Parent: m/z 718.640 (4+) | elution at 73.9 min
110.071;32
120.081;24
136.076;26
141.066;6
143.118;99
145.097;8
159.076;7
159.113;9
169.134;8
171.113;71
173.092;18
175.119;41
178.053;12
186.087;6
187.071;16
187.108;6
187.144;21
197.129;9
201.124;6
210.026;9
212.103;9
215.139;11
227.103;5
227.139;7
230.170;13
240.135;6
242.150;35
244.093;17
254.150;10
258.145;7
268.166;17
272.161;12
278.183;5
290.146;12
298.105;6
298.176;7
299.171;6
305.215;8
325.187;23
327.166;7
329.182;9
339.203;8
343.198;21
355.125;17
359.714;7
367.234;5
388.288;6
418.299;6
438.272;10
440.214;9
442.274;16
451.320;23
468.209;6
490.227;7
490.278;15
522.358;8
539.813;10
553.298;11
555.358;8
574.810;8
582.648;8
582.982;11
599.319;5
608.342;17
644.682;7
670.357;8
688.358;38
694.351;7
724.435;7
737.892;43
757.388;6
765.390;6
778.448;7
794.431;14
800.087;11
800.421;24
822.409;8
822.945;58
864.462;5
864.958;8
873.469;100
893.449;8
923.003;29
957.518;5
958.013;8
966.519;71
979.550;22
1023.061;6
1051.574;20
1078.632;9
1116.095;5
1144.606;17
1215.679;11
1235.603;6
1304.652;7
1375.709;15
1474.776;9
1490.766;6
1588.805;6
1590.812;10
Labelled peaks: 175.12 y1 +R, 290.15 y2 +D, 490.23 y4 +AE, 979.55 y6 +GK[TMTpro], 490.28 y6++, 539.81 y7++ +V, 1215.68 y8 +H, 608.34 y8++, 1375.71 y9 +C[Carbamidomethyl], 688.36 y9++, 1474.78 y10 +V, 737.89 y10++, 794.43 y11++ +I, 822.95 y12++ +G, 873.47 y13++ +T, 582.65 y13+++, 923.00 y14++ +V, 966.52 y15++ +S, 644.68 y15+++, 1023.06 y16++ +L, 1051.57 y17++ +G, 1116.10 y18++ +E, 1144.61 y19++ +G, 171.11 b2 +AV, 242.15 b3 +A, 343.20 b4 +T, 864.46 y13-H2O++, 864.96 y13-NH3++, 957.52 y15-H2O++, 958.01 y15-NH3++, 325.19 b4-H2O, 438.27 b5-H2O, 143.12 a2, 141.07 internal TG-H2O, 145.10 internal AT-CO, 159.08 internal TG, 159.11 internal SV-CO, 173.09 internal AT, 186.09 internal QG, 187.07 internal GE, 187.11 internal SV, 187.14 internal TL-CO, 197.13 internal TL-H2O, 201.12 internal LS, 215.14 internal TL, 240.14 internal GLS-H2O, 244.09 internal GEG, 254.15 internal VAT-H2O, 258.15 internal GLS, 272.16 internal VAT, 299.17 internal LQG, 110.07 immonium H, 305.22 intact tag, 582.98 y13+++ 13C
Candidate: AVATLQGEGLSVTGIVC[Carbamidomethyl]HVGK[TMTpro]AEDR
Posterior probability: 0.99
Other possibilities: nothing close
Modifications: carbamidomethylation on C17 and a TMTpro tag on K21
Elemental formula: C116[13C]7H208N34[15N]2O40S
Calculated monoisotopic mass: 2870.5245 Da
Explained intensity: 71%
Cleavages seen: 20 of 24
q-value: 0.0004
Protein: Dehydrogenase/reductase SDR family member 4 (Dhrs4, Q99LB2)
Order not fixed by the main ion series: A1-V2, L5-Q6, G20-K21, A22-E23

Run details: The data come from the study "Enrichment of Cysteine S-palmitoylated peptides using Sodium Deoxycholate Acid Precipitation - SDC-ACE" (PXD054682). The study's record names Acyrthosiphon pisum and Mus musculus. Sample details: material: tissue membrane protein fraction (pooled TMT mix of six tissues); tmt channels: kidney, heart, brain, liver, brown adipose tissue, white adipose tissue (2 replicates each), tissue mixture; extract: SDC-ACE enriched de-palmitoylated peptides; method: TMTpro labelling, high pH RP fractionation, Orbitrap Exploris 480, HCD; fraction: high pH fraction 05. The protease here was trypsin. Peptide fragmentation: HCD.